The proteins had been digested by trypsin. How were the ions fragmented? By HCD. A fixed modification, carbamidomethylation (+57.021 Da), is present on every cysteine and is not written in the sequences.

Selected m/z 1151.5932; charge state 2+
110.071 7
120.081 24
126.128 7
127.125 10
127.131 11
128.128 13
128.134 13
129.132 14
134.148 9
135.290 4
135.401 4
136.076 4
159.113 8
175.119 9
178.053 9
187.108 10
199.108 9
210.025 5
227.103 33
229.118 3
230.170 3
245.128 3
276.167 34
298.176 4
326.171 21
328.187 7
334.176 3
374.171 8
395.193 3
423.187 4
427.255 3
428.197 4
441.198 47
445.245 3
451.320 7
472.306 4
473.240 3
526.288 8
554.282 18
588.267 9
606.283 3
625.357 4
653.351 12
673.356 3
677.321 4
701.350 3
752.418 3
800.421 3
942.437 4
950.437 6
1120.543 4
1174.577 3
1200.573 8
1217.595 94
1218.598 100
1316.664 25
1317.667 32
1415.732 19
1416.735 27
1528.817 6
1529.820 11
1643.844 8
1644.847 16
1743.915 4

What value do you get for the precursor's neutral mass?
The neutral mass is 2301.172 Da, from (m/z − 1.00728) × 2.

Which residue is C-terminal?
R, arginine.

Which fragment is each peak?
175.119 (y1), 276.167 (y2), 606.283 (y5), 677.321 (y6), 950.437 (y8), 1120.543 (y10), 1217.595 (y11), 1316.664 (y12), 1415.732 (y13), 1528.817 (y14), 1643.844 (y15), 187.108 (b2), 334.176 (b3), 374.171 (y3-NH3), 1200.573 (y11-NH3), 159.113 (a2), 326.171 (internal PEV), 328.187 (internal VDI), 427.255 (internal VDIV), 428.197 (internal PGIC), 441.198 (internal PEVD), 473.240 (internal VFPE), 554.282 (internal PEVDI), 653.351 (internal PEVDIV), 120.081 (F immonium), 1218.598 (y11 iso1), 1317.667 (y12 iso1), 1416.735 (y13 iso1), 1644.847 (y15 iso1)

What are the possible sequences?
SVFPEVDIVVPGICIANTDTR (99%)